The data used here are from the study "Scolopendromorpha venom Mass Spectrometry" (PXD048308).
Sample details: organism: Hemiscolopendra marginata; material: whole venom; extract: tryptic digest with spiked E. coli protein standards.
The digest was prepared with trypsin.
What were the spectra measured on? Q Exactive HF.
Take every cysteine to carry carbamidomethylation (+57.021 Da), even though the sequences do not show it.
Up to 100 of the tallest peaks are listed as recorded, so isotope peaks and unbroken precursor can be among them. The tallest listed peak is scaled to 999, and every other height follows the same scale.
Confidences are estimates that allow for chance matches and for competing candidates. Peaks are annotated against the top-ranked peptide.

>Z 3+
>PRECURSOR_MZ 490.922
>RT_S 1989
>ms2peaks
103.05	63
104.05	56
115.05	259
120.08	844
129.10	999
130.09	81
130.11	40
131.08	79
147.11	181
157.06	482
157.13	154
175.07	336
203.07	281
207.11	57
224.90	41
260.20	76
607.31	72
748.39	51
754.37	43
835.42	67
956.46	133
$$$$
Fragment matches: 147.11 [y1] | 260.20 [y2] | 607.31 [y5] | 754.37 [y6] | 956.46 [y8] | 203.07 [b2] | 129.10 [y1-H2O] | 130.09 [y1-NH3] | 175.07 [a2] | 104.05 [immonium M] | 120.08 [immonium F] | 130.11 [y1-H2O 13C]
Assignment: SDAIKTTFDTMLK
Conf.: secure
Modifications: none
Chemical formula: C64H107N15O22S
Monoisotopic mass: 1469.7436 Da
Cleavages seen: 6 of 12
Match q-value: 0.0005
Protein: Venom Protein (A0A646QC78)
Location: 157-169